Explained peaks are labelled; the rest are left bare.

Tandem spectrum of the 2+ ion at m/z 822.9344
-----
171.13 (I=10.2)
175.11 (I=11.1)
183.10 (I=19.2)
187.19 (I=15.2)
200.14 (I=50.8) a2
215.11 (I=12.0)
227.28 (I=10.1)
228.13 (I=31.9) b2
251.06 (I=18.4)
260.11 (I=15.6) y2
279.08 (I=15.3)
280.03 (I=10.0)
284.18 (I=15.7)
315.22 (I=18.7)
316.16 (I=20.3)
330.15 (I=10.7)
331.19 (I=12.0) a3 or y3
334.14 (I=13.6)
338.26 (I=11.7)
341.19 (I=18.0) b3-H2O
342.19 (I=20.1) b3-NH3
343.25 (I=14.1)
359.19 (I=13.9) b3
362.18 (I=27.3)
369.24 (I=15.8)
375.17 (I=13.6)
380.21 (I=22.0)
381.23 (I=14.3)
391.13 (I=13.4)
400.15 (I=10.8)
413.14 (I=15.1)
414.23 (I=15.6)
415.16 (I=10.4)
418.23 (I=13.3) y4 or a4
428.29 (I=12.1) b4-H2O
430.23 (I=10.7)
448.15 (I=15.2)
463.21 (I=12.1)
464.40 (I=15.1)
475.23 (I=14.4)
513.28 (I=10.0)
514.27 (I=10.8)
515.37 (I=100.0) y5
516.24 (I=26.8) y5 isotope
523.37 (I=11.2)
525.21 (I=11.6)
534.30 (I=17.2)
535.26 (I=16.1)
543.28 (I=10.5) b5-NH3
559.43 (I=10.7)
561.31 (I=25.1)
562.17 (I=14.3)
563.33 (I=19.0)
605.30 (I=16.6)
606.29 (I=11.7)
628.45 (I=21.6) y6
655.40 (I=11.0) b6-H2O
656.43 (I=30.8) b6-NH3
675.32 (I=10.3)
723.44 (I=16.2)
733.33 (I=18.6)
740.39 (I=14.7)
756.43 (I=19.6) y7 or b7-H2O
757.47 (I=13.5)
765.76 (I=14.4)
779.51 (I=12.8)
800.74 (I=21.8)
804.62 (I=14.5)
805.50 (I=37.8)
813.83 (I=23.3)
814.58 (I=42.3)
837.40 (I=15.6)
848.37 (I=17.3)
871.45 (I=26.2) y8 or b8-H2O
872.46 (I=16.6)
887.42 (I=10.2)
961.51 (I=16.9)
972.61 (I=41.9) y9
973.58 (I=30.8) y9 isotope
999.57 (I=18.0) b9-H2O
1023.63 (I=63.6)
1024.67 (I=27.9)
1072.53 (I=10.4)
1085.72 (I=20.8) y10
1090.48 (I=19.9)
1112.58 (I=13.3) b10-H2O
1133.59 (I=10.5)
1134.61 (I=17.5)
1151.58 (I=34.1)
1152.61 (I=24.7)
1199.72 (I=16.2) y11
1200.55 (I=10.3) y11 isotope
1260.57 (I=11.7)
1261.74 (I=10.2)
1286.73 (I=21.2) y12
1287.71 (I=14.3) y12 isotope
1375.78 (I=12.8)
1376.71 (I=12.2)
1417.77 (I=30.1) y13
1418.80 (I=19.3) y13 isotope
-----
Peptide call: QVMSNLTDQLPSAIK (99%)
Error: -0.6 ppm
Matched intensity: 36%
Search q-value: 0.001
Observed mass: 1643.854 Da
Stretches of unproven order: Q1-V2, T7-Q9, P11-A13, I14-K15

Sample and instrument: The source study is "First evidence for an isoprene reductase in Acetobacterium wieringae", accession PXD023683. Sample conditions: organism: enrichment culture (Acetobacterium wieringae and Comamonas sp.); material: cells; medium: H2/bicarbonate minimal medium; treatment: no isoprene; time: 10 days. Peptides were produced with trypsin as the protease. MS/MS on Orbitrap Fusion Lumos, fragmentation by HCD. Low-resolution MS/MS; allow 0.5 m/z on fragment masses.